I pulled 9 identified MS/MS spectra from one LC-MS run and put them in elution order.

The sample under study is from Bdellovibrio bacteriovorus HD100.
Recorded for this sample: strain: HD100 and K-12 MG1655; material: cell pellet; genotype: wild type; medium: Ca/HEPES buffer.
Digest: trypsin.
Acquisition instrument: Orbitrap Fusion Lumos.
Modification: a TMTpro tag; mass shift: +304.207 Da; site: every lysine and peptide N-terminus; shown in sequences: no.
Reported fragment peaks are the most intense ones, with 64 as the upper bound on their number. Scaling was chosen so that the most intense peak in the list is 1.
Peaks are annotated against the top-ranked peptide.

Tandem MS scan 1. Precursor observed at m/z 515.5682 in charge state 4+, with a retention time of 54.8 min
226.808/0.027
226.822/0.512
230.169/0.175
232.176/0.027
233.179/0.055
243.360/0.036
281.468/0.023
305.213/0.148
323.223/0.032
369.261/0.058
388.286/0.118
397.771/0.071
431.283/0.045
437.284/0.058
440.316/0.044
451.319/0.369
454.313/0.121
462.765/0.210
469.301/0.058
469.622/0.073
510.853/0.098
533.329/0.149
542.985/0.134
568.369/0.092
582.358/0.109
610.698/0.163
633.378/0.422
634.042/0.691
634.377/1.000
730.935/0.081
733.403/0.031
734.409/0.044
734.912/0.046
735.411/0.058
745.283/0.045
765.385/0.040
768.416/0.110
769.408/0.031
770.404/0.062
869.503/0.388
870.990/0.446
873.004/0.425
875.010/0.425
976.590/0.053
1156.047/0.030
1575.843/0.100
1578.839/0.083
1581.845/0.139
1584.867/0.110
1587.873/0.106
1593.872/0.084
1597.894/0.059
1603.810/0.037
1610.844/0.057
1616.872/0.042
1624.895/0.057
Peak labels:
| m/z | ion |
|---|---|
| 451.319 | y1 |
| 582.358 | y2 |
| 768.416 | y4 |
| 462.765 | y5^2 |
| 369.261 | b1^2 |
| 397.771 | b2^2 |
| 454.313 | b3^2 |
| 510.853 | b4^2 |
| 568.369 | b5^2 |
| 431.283 | b6^3 |
| 469.622 | b7^3 |
| 730.935 | b8-17^2 |
| 305.213 | whole tag |
Sequences that fit:
* KGLLDRDAMK (confidence 99%)
Mods: only the fixed ones | Formula: C72[13C]21H162N18[15N]6O24S | Precursor error: -0.2 ppm | Bond coverage: 9 of 9 | Source protein: Translation initiation factor IF-2 (infB, Q6MMS6) | Residues: 367-376

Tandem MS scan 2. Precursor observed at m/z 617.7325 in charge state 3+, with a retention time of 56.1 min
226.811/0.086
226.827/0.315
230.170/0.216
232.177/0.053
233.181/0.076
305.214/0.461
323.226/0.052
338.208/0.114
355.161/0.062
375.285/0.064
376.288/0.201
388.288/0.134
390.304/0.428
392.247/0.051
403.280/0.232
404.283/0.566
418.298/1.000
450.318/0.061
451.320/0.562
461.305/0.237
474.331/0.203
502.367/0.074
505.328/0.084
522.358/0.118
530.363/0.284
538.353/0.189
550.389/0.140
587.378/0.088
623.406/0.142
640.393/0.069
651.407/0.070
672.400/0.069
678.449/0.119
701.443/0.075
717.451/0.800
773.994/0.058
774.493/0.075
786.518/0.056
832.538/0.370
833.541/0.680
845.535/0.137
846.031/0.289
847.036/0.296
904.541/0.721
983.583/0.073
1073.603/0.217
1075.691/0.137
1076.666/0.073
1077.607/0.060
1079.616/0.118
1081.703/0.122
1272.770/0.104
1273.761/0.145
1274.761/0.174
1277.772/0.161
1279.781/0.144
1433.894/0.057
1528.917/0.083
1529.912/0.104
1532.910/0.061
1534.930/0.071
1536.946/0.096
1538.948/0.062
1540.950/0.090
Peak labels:
| m/z | ion |
|---|---|
| 451.320 | y1 |
| 550.389 | y2 |
| 678.449 | y3 |
| 904.541 | y5 |
| 1433.894 | y7 |
| 717.451 | y7^2 |
| 418.298 | b1 |
| 474.331 | b3^2 |
| 587.378 | b5^2 |
| 651.407 | b6^2 |
| 390.304 | a1 |
| 355.161 | internal PEQ |
| 983.583 | internal PKPEQV |
| 305.214 | whole tag |
Sequences that fit:
* IPKPEQVK (confidence 95%)
Mods: only the fixed ones | Formula: C67[13C]21H150N14[15N]6O21 | Precursor error: -2.9 ppm | Bond coverage: 5 of 7 | Source protein: SH3b domain-containing protein (Bd1562, Q6MMR2) | Residues: 95-102

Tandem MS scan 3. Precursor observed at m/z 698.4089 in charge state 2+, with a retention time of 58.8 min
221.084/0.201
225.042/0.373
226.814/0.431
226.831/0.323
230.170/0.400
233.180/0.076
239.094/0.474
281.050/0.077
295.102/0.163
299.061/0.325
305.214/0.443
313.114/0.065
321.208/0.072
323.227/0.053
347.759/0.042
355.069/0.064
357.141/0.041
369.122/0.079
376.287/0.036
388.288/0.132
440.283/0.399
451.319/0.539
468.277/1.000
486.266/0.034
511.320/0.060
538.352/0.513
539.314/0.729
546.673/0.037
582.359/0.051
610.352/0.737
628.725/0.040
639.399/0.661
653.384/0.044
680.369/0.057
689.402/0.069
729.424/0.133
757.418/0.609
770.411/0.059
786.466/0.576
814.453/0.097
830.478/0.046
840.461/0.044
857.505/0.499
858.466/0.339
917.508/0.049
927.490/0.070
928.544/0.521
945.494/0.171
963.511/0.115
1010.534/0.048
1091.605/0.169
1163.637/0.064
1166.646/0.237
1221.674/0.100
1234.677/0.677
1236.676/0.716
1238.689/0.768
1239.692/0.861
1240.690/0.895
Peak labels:
| m/z | ion |
|---|---|
| 451.319 | y1 |
| 538.352 | y2 |
| 639.399 | y3 |
| 786.466 | y4 |
| 857.505 | y5 |
| 928.544 | y6 |
| 468.277 | b1 |
| 539.314 | b2 |
| 610.352 | b3 |
| 757.418 | b4 |
| 858.466 | b5 |
| 945.494 | b6 |
| 840.461 | b5-18 |
| 927.490 | b6-18 |
| 440.283 | a1 |
| 511.320 | a2 |
| 582.359 | a3 |
| 729.424 | a4 |
| 830.478 | a5 |
| 917.508 | a6 |
| 689.402 | prec-18^2 |
| 305.214 | whole tag |
Sequences that fit:
* YAAFTSK (confidence 99%)
Mods: only the fixed ones | Formula: C53[13C]14H104N10[15N]4O17 | Precursor error: -1.6 ppm | Bond coverage: 6 of 6 | Source protein: Transcriptional regulator, AraC family (araC, Q6MPN7) | Residues: 100-106

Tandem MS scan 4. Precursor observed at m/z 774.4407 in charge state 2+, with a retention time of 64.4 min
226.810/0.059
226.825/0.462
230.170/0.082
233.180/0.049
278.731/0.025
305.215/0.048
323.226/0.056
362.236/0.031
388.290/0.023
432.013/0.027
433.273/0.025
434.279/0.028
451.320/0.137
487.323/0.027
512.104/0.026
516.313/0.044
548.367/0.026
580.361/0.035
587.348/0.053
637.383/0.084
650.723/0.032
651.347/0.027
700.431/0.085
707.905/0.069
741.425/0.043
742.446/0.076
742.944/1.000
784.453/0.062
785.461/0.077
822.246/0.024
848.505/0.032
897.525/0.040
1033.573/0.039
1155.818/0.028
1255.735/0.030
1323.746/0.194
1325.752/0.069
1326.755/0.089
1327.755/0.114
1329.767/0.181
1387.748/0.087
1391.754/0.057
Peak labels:
| m/z | ion |
|---|---|
| 451.320 | y1 |
| 580.361 | y2 |
| 637.383 | y3 |
| 784.453 | y4 |
| 362.236 | b1 |
| 433.273 | b2 |
| 651.347 | b4 |
| 516.313 | b3-64 |
| 587.348 | b4-64 |
| 700.431 | b5-64 |
| 742.446 | prec-64^2 |
| 305.215 | whole tag |
Sequences that fit:
* GAM(ox)ALFGEK (confidence 90%)
Mods: oxidation on M3 | Formula: C57[13C]14H116N12[15N]4O19S | Precursor error: -0.4 ppm | Bond coverage: 7 of 8 | Source protein: Alanine--tRNA ligase (alaS, P61698) | Residues: 657-665

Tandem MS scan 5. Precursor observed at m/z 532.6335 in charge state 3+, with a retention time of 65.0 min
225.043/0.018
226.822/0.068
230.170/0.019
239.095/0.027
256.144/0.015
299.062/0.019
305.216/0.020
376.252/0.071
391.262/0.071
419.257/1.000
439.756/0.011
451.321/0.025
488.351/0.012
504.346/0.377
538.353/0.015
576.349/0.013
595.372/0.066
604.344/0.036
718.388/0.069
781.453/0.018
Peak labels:
| m/z | ion |
|---|---|
| 451.321 | y1 |
| 538.353 | y2 |
| 595.372 | y3 |
| 781.453 | y4 |
| 439.756 | y5^2 |
| 376.252 | b1 |
| 604.344 | b3 |
| 718.388 | b4 |
| 576.349 | a3 |
| 305.216 | whole tag |
Sequences that fit:
* APMNPWGSK (confidence 99%)
Mods: only the fixed ones | Formula: C60[13C]14H116N14[15N]4O18S | Precursor error: -0.0 ppm | Bond coverage: 7 of 8 | Source protein: Cytochrome c oxidase subunit 1 (ctaD, Q6MR14) | Residues: 498-506

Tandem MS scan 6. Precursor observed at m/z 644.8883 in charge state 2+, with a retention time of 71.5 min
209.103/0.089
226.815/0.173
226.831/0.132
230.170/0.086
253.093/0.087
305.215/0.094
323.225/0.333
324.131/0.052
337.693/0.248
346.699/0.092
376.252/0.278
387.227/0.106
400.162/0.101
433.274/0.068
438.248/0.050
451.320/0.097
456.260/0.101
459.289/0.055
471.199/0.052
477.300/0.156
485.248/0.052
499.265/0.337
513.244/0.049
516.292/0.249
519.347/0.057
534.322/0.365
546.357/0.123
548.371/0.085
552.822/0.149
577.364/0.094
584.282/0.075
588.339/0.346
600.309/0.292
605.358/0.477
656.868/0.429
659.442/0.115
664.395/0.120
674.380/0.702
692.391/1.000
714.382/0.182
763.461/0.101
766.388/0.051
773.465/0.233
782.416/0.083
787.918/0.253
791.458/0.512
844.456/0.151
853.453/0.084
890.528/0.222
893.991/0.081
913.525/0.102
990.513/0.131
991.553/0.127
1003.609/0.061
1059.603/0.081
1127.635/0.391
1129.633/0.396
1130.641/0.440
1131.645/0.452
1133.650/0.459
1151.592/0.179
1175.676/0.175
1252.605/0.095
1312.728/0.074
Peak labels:
| m/z | ion |
|---|---|
| 516.292 | y4 |
| 913.525 | y8 |
| 376.252 | b1 |
| 433.274 | b2 |
| 546.357 | b3 |
| 659.442 | b4 |
| 499.265 | y4-17 |
| 305.215 | whole tag |
Sequences that fit:
* AGLLNPPFR (confidence 90%)
Mods: only the fixed ones | Formula: C54[13C]7H98N14[15N]2O14 | Precursor error: -0.3 ppm | Bond coverage: 5 of 8 | Source protein: Holliday junction branch migration complex subunit RuvB (ruvB, P61529) | Residues: 161-169

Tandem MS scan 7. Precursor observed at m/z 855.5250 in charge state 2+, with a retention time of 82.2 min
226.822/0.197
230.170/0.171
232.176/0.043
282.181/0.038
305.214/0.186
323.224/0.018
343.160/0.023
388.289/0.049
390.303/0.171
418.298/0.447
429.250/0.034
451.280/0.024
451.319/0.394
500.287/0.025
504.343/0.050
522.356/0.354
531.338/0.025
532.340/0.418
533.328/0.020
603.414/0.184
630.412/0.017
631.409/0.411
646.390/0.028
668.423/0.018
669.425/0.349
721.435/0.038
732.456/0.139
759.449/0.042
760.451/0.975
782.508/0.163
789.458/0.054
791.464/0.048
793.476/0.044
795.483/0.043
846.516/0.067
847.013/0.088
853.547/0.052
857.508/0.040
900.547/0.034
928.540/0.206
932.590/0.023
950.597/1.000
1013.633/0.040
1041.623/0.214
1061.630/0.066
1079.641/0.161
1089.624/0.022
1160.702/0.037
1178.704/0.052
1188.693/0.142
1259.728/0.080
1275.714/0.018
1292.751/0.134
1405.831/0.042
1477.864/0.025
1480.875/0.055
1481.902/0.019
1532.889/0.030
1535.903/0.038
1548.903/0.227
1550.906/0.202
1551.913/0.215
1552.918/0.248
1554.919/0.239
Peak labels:
| m/z | ion |
|---|---|
| 451.319 | y1 |
| 522.356 | y2 |
| 669.425 | y3 |
| 782.508 | y4 |
| 853.547 | y5 |
| 950.597 | y6 |
| 1079.641 | y7 |
| 1178.704 | y8 |
| 1292.751 | y9 |
| 418.298 | b1 |
| 532.340 | b2 |
| 631.409 | b3 |
| 760.451 | b4 |
| 857.508 | b5 |
| 928.540 | b6 |
| 1041.623 | b7 |
| 1188.693 | b8 |
| 1259.728 | b9 |
| 1061.630 | y7-18 |
| 1160.702 | y8-18 |
| 1275.714 | y9-17 |
| 390.303 | a1 |
| 504.343 | a2 |
| 603.414 | a3 |
| 732.456 | a4 |
| 900.547 | a6 |
| 1013.633 | a7 |
| 846.516 | prec-18^2 |
| 847.013 | prec-17^2 |
| 282.181 | internal PAL |
| 343.160 | internal NVE |
| 429.250 | internal PALF |
| 500.287 | internal PALFA |
| 305.214 | whole tag |
Sequences that fit:
* LNVEPALFAK (confidence 99%)
Mods: only the fixed ones | Formula: C68[13C]14H134N14[15N]4O20 | Precursor error: -1.1 ppm | Bond coverage: 9 of 9 | Source protein: Molybdopterin oxidoreductase, iron-sulfur binding subunit (hmoA, Q6MML9) | Residues: 350-359

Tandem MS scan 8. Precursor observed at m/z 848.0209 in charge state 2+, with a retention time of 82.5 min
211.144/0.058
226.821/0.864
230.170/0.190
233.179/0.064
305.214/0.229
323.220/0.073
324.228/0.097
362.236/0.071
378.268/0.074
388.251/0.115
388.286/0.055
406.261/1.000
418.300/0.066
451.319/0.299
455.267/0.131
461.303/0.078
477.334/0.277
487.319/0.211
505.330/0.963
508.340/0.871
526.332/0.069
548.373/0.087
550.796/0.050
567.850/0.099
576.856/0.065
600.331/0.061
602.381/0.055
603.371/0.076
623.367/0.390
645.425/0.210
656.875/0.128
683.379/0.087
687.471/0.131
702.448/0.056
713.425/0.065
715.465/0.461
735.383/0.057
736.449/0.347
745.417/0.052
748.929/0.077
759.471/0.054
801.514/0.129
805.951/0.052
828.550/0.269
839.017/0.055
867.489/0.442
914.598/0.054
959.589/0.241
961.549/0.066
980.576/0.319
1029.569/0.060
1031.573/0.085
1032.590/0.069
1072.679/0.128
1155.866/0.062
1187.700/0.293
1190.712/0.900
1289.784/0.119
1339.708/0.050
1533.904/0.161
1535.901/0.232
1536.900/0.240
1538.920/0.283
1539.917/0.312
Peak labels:
| m/z | ion |
|---|---|
| 451.319 | y1 |
| 508.340 | y2 |
| 623.367 | y3 |
| 736.449 | y4 |
| 867.489 | y5 |
| 980.576 | y6 |
| 1190.712 | y8 |
| 1289.784 | y9 |
| 406.261 | b1 |
| 505.330 | b2 |
| 602.381 | b3 |
| 715.465 | b4 |
| 828.550 | b5 |
| 959.589 | b6 |
| 1072.679 | b7 |
| 1187.700 | b8 |
| 487.319 | b2-18 |
| 378.268 | a1 |
| 477.334 | a2 |
| 687.471 | a4 |
| 839.017 | prec-18^2 |
| 211.144 | internal PI |
| 324.228 | internal PII |
| 455.267 | internal PIIM |
| 683.379 | internal PIIMID |
| 305.214 | whole tag |
Sequences that fit:
* TVPIIMIDGK (confidence 99%)
Mods: only the fixed ones | Formula: C65[13C]14H137N13[15N]4O20S | Precursor error: -1.5 ppm | Bond coverage: 9 of 9 | Source protein: Glutaredoxin (AZI86_18650, A0A150WFY1) | Residues: 57-66

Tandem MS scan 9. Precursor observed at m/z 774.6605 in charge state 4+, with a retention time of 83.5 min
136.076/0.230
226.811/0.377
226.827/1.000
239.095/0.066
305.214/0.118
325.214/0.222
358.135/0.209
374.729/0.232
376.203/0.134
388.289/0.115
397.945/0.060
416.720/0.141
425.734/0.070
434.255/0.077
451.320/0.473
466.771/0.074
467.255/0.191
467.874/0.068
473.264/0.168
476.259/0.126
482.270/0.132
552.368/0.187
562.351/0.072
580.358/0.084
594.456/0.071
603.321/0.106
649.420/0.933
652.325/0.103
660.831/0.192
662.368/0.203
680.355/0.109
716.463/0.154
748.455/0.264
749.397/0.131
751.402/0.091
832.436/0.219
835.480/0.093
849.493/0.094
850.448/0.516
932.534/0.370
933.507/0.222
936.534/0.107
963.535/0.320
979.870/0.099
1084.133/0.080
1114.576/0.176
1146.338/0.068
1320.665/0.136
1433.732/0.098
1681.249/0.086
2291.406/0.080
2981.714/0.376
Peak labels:
| m/z | ion |
|---|---|
| 451.320 | y1 |
| 552.368 | y2 |
| 649.420 | y3 |
| 325.214 | y3^2 |
| 849.493 | y5 |
| 936.534 | y6 |
| 434.255 | b1 |
| 662.368 | b3 |
| 749.397 | b4 |
| 850.448 | b5 |
| 963.535 | b6 |
| 1320.665 | b9 |
| 1433.732 | b10 |
| 1114.576 | y19-18^2 |
| 832.436 | b5-18 |
| 358.135 | internal QND |
| 305.214 | whole tag |
Sequences that fit:
* ELDSTIQNDLLAGEGGLESAEPTK (confidence 99%)
Mods: only the fixed ones | Formula: C120[13C]14H221N29[15N]4O49 | Precursor error: -1.2 ppm | Bond coverage: 12 of 23 | Source protein: Phosphoenolpyruvate synthase (ppsA, Q6MIK2) | Residues: 528-551